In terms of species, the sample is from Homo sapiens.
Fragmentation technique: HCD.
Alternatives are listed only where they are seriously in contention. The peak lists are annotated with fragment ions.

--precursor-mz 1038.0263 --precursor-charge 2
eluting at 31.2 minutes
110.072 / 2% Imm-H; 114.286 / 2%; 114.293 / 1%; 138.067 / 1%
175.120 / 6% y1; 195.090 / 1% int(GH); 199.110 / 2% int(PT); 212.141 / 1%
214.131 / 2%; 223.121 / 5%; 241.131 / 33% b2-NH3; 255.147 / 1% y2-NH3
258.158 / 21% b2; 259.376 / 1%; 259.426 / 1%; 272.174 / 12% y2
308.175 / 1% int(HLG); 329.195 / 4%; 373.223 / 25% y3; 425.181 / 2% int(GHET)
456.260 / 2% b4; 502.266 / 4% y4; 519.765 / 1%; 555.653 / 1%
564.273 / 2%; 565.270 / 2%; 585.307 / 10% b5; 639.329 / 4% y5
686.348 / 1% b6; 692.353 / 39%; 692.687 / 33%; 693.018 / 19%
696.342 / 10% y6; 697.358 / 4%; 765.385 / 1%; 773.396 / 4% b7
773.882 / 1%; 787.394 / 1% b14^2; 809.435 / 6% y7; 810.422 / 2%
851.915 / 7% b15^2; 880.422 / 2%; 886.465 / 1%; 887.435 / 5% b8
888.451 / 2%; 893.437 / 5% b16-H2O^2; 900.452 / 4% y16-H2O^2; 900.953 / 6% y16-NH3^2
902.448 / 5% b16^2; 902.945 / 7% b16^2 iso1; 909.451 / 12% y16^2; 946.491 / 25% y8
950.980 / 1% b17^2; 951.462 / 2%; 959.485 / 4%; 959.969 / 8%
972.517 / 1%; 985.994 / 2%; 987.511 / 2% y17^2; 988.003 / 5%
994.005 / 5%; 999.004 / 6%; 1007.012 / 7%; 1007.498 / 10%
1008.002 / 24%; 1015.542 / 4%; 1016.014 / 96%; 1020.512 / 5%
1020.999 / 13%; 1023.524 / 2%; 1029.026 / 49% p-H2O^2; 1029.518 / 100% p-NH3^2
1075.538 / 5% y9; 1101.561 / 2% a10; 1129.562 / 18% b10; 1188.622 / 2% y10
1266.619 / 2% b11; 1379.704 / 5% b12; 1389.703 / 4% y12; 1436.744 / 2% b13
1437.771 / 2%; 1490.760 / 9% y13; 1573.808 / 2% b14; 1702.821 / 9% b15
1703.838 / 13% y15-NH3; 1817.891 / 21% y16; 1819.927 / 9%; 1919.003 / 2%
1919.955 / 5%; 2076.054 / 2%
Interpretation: TRPTETSNLEHLGHETPR
Reliability: 99%
Mods: none
Mass error: +9.1 ppm
Bond coverage: 16 of 17
From protein: N-acetylglucosamine-1-phosphotransferase subunit gamma (GNPTG, Q9UJJ9)
Stretches of unproven order: P3-T4